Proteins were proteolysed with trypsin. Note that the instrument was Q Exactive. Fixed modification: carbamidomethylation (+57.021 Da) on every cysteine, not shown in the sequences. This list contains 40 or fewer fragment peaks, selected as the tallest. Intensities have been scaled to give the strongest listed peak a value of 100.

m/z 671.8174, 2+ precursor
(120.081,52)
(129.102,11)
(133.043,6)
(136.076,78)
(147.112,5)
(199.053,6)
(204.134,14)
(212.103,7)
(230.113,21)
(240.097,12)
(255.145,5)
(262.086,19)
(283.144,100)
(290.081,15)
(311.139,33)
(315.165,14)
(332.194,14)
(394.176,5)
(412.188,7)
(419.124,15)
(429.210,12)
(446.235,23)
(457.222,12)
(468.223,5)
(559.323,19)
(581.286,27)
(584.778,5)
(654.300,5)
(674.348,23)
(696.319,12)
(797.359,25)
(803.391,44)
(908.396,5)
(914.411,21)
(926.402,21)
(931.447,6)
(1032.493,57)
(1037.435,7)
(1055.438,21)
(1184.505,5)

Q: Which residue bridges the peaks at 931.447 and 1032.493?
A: Spacing 101.046 -> threonine (T), residue mass 101.048.

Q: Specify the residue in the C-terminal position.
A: K = lysine.

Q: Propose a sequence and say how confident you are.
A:
1. YFTQEDINQGK (99%)

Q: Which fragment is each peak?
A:
Imm-F: 120.08
y1-H2O: 129.10
Imm-Y: 136.08
y1: 147.11
y2: 204.13
internal-TQ-H2O: 212.10
internal-TQ: 230.11
a2: 283.14
b2: 311.14
y3-NH3: 315.17
y3: 332.19
b3-H2O: 394.18
b3: 412.19
y4-NH3: 429.21
y4: 446.24
y8-H2O++: 457.22
y5: 559.32
y10-H2O++: 581.29
y6: 674.35
y7: 803.39
y8-NH3: 914.41
y8: 931.45
y9: 1032.49

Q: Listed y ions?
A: y1, y2, y3, y4, y5, y6, y7, y8 and y9.

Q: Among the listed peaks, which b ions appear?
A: b2 and b3.